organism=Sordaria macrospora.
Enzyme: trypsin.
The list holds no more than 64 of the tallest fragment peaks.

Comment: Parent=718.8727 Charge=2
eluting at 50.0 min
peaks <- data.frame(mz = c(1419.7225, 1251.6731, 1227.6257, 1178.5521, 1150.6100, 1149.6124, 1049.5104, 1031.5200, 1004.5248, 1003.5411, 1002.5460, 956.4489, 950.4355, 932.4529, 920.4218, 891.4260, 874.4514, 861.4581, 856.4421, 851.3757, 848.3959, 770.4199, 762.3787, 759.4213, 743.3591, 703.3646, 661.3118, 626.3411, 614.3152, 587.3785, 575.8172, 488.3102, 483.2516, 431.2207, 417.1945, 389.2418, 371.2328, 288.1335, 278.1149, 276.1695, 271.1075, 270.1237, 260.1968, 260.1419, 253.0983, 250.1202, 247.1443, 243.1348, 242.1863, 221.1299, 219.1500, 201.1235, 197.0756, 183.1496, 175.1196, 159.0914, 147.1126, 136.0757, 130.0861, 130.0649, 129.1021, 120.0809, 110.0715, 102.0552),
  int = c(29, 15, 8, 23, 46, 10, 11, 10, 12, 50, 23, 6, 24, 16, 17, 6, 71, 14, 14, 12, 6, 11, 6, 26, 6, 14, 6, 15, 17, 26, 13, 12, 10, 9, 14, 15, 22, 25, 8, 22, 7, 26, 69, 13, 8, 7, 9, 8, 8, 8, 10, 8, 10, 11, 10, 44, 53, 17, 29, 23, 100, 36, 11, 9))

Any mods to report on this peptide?
No, nothing to report.

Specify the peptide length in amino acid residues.
Residues: 12.

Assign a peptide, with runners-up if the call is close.
WTFKDGDVVELK 0.99

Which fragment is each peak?
102.0552 = immonium E | 120.0809 = immonium F | 129.1021 = y1-H2O | 130.0861 = y1-NH3 | 147.1126 = y1 | 159.0914 = immonium W | 242.1863 = y2-H2O | 243.1348 = internal-EL | 260.1419 = a2 | 260.1968 = y2 | 270.1237 = b2-H2O | 276.1695 = internal-FK | 288.1335 = b2 | 371.2328 = y3-H2O | 389.2418 = y3 | 417.1945 = b3-H2O | 488.3102 = y4 | 587.3785 = y5 | 759.4213 = y7 | 856.4421 = y8-H2O | 874.4514 = y8 | 1002.5460 = y9 | 1149.6124 = y10

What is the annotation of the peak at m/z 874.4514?
The ion at m/z 874.4514 is y8, corresponding to the last 8 residues (DGDVVELK), charge 1+.